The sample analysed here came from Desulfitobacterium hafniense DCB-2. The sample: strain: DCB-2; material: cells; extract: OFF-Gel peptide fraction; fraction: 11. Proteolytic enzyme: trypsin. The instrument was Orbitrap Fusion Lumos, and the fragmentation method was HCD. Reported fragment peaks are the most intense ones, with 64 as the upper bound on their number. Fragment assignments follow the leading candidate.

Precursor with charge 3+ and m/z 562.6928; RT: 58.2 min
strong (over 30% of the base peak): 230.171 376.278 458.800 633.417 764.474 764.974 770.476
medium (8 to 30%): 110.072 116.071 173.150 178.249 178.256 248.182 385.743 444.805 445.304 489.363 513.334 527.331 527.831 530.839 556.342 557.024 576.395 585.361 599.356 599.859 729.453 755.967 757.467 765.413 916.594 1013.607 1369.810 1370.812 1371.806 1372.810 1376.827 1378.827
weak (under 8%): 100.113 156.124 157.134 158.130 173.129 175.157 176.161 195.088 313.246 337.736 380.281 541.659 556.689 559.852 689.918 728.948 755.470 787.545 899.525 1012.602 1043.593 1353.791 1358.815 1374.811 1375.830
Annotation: 376.28 [y1], 489.36 [y2], 576.40 [y3], 633.42 [y4], 770.48 [y5], 385.74 [y5 2+], 899.53 [y6], 1012.60 [y7], 337.74 [b2 2+], 787.55 [b3], 916.59 [b4], 458.80 [b4 2+], 527.33 [b5 2+], 599.36 [b7 2+], 556.69 [p-H2O 3+], 110.07 [imm H], 230.17 [intact tag], 557.02 [p-H2O 3+ M+1]
Rank 1: (+229.16)-SK(+229.16)LEHGSIK(+229.16)
Match confidence: near certain, 99%
Modified residues: a TMT 6/10/11-plex tag on the N-terminus, a TMT 6/10/11-plex tag on K2 and a TMT 6/10/11-plex tag on K9
Formula: C67[13C]12H135N16[15N]3O20
Monoisotopic mass: 1685.0444 Da
Protein match: Transposase IS1634 family protein (Dhaf_1448, B8FNX6)
Location: 355-363
Organism: Desulfitobacterium hafniense